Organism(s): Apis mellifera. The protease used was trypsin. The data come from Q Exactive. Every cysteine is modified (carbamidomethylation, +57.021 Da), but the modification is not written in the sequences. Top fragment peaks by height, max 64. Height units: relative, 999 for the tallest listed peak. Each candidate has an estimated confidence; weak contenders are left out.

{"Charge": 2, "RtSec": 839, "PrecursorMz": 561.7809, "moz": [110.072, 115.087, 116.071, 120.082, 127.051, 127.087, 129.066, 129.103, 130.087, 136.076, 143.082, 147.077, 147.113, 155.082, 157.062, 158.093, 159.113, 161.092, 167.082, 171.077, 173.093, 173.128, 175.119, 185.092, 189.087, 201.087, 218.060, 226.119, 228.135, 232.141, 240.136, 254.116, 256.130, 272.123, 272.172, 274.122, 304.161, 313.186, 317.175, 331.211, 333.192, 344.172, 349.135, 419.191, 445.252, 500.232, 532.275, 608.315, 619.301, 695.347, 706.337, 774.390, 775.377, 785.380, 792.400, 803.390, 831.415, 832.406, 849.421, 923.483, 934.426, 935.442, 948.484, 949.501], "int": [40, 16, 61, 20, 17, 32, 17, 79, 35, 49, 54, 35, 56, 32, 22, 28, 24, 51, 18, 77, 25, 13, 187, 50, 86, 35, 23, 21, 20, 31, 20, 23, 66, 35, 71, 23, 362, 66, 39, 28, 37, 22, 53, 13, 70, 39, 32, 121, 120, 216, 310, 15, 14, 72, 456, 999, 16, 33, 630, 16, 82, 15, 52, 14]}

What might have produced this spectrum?
SSVGPSYNVGR
Confidence: 0.99

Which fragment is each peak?
136.076 Imm-Y | 147.077 a2 | 157.062 b2-H2O | 158.093 y1-NH3 | 175.119 y1 | 232.141 y2 | 256.130 b3-H2O | 331.211 y3 | 445.252 y4 | 608.315 y5 | 695.347 y6 | 774.390 y7-H2O | 775.377 y7-NH3 | 792.400 y7 | 831.415 y8-H2O | 849.421 y8 | 948.484 y9
Further peaks fit a co-eluting peptide: STMPSSIDER/2 at m/z 561.76, with 189.087 b2 | 304.161 y2 | 419.191 y3 | 532.275 y4 | 619.301 y5 | 706.337 y6 | 803.390 y7 | 934.426 y8